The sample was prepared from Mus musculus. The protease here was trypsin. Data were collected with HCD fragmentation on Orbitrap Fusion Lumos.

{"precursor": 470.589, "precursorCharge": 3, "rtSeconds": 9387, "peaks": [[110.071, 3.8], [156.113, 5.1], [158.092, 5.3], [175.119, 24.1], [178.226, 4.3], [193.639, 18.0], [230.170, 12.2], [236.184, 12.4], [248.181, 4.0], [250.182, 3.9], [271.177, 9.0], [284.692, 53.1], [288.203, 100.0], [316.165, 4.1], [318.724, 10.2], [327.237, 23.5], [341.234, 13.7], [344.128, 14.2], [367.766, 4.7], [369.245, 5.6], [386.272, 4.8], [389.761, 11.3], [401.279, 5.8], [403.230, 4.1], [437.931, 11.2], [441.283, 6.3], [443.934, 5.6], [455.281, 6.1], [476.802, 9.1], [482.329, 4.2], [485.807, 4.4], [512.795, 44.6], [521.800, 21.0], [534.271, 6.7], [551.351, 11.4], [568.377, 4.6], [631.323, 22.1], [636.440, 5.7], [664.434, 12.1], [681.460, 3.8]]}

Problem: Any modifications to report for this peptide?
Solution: Yes, record a TMT 6/10/11-plex tag on the N-terminus and phosphorylation on S3.

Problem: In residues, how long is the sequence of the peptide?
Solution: Residue count: 9.

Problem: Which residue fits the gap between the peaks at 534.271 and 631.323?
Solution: The observed gap, 97.052, agrees with the residue mass of proline (P), 97.053.

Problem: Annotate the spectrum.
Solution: y2 at 288.20 | b3-H3PO4 2+ at 284.69 | b7-H3PO4 2+ at 512.80 | y1 at 175.12 | y5 at 631.32 | b1 2+ at 193.64 | internal PMD at 344.13 | b4-H3PO4 2+ at 341.23 | tag ion at 230.17 | b5-H3PO4 2+ at 389.76 | p-H3PO4 3+ at 437.93 | y2-NH3 at 271.18 | y4 at 534.27 | b6-H3PO4 2+ at 455.28 | y1-NH3 at 158.09 | b1 at 386.27 | b3-H3PO4 at 568.38 | b2-NH3 at 482.33 | y3 at 403.23 | y5 2+ at 316.17 | b2 2+ at 250.18 | b4-H3PO4 at 681.46

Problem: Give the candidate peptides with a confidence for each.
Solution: (+229.16)-RLS(+79.97)LPMDIR, almost certain

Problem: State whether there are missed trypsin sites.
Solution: Missed after R1; count 1.

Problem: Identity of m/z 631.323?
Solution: That's y5 at m/z 631.323, in other words the last 5 residues (PMDIR), charge 1+.

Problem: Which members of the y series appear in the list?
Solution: y1, y2, y3, y4 and y5.

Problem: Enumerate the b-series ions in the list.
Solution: b1 and b2.